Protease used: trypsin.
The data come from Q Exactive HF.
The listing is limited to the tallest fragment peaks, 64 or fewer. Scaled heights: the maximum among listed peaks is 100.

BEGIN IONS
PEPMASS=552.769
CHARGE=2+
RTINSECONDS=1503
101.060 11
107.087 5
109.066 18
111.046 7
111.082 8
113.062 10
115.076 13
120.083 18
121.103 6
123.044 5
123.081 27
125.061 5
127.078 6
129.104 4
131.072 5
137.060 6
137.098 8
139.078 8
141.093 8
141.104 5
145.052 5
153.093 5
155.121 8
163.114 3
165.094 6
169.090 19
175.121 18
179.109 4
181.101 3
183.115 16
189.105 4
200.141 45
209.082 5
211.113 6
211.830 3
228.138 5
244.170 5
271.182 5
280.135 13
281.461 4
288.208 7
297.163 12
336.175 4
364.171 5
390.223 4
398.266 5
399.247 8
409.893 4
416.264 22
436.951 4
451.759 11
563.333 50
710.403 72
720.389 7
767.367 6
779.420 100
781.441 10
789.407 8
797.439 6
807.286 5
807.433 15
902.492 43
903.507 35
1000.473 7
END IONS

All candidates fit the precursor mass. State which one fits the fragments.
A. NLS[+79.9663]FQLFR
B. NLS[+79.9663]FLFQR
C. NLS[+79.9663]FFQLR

C. b and y ions matched: 4 for A, 4 for B and 6 for C.

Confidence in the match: 99%
Peak annotations: 120.083 imm(F) | 175.121 y1 | 200.141 a2 | 211.113 b2-NH3 | 228.138 b2 | 271.182 y2-NH3 | 288.208 y2 | 297.163 b3-H3PO4 | 390.223 y6-H3PO4++ | 399.247 y3-NH3 | 416.264 y3 | 563.333 y4 | 710.403 y5 | 779.420 y6-H3PO4